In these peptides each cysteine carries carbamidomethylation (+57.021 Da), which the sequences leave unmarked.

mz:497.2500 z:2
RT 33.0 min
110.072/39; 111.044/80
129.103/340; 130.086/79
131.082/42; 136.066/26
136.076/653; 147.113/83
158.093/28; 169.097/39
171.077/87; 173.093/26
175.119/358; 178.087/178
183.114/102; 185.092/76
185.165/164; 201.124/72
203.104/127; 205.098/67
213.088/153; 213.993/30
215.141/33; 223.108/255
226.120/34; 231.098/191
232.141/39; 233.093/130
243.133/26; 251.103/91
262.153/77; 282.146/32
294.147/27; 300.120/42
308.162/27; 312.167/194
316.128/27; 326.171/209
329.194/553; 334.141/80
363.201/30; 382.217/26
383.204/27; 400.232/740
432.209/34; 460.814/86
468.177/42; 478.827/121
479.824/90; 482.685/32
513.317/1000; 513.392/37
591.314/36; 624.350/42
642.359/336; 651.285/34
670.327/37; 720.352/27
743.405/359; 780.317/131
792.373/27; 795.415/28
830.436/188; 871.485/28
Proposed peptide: YSTELAPGR (0.90)
Modifications: none
Monoisotopic mass: 992.4927 Da
Precursor error: -7.3 ppm
Cleavages seen: 8 of 8
Precursor neutral mass: 992.485 Da
Peak identities: immonium Y = 136.076 | y1-NH3 = 158.093 | AP internal = 169.097 | y1 = 175.119 | TE-CO internal = 203.104 | TE-H2O internal = 213.088 | EL-CO internal = 215.141 | a2 = 223.108 | APG internal = 226.120 | TE internal = 231.098 | y2 = 232.141 | b2-H2O = 233.093 | EL internal = 243.133 | b2 = 251.103 | y3-NH3 = 312.167 | y3 = 329.194 | b3-H2O = 334.141 | y7-H2O 2+ = 363.201 | y4-NH3 = 383.204 | y4 = 400.232 | y5 = 513.317 | y6-H2O = 624.350 | y6 = 642.359 | y7 = 743.405 | y8 = 830.436

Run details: The sample was prepared from Homo sapiens. The sample was digested using trypsin. Peptide fragmentation: HCD.